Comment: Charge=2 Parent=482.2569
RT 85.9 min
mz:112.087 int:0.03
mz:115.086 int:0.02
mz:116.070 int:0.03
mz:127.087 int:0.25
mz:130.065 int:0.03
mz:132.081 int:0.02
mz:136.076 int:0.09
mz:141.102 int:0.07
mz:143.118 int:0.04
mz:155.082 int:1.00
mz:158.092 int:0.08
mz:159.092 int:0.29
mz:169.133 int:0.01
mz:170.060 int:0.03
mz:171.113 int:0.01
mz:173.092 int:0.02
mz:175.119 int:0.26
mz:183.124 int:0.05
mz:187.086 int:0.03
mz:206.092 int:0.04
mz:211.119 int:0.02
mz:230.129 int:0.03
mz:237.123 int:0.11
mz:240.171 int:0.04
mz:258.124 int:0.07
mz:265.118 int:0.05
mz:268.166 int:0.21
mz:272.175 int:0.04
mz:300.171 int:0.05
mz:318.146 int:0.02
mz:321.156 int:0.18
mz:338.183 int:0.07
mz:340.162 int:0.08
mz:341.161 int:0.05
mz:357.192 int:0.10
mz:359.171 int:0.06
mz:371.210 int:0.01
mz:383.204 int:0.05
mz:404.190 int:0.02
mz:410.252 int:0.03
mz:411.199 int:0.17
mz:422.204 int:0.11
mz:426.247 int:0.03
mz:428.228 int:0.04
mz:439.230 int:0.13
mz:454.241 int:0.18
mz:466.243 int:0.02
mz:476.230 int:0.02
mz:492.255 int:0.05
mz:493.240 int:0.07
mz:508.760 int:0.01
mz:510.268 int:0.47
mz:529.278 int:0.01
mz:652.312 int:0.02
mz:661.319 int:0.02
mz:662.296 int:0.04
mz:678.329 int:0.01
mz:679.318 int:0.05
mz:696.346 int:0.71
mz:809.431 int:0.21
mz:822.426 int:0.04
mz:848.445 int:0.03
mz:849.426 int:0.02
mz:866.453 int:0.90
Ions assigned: 112.087 imm R-NH3, 127.087 a2, 136.076 imm Y, 143.118 int(GL-CO), 155.082 b2, 158.092 y1-NH3, 159.092 imm W, 171.113 int(GL), 173.092 int(AT), 175.119 y1, 230.129 int(WA-CO), 237.123 int(TY-CO), 240.171 a3, 258.124 int(WA), 265.118 int(TY), 268.166 b3, 272.175 int(LW-CO), 300.171 int(LW), 321.156 y2-NH3, 338.183 y2, 340.162 y5-NH3++, 341.161 int(WAT-H2O), 357.192 int(GLW), 359.171 int(WAT), 371.210 int(LWA), 422.204 y3-NH3, 428.228 int(GLWA), 439.230 y3, 454.241 b4, 492.255 y4-H2O, 493.240 y4-NH3, 510.268 y4, 679.318 y5-NH3, 696.346 y5, 809.431 y6, 848.445 y7-H2O, 849.426 y7-NH3, 866.453 y7
Ranking:
#1 PGLWATYR	99%
PTMs: none | Calculated mass: 962.4974 Da | Error: +1.9 ppm | Cleavages seen: 7 of 7 | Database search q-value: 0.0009

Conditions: Species sampled: Haloferax volcanii. Recorded for this sample: material: cytoplasmic extract, nickel affinity eluate; extract: His6-tag co-affinity isolation, tryptic digest. The peptides result from digestion with trypsin. The peptide ions were fragmented by HCD; the mass spectrometer was LTQ Orbitrap Velos.